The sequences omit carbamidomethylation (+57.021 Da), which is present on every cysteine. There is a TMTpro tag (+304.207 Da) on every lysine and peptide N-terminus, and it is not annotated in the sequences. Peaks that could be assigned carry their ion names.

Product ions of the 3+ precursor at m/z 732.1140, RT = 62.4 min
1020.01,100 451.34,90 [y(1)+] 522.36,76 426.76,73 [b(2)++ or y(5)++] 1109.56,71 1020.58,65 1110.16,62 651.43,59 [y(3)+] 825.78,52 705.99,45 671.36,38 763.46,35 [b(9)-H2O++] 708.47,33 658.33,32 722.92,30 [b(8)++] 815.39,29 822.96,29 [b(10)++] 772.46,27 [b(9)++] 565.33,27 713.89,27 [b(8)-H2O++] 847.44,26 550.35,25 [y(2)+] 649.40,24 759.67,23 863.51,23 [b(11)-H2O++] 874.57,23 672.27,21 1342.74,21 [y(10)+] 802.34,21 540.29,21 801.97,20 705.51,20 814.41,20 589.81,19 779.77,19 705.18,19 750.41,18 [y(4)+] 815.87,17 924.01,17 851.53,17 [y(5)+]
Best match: KN(deam)GVYTATVTVK
Estimated probability: 95%
Not ruled out: -
Monoisotopic mass: 2193.3191 Da
Mass error: +0.5 ppm
Explained intensity: 34%
Bonds covered: 6 of 11
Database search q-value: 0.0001
Species: Streptomyces formicae
Observed mass: 2193.320 Da
Residues whose order the peaks leave open: K1-N2, G3-A7

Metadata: The sample was sourced from Streptomyces formicae. Experimental condition: material: whole-cell biomass; medium: SFM agar; time: 5 days growth. Enzymatic digestion was performed using trypsin. Run on Orbitrap Eclipse, fragmented with CID. MS2 resolution: low (0.5 m/z tolerance).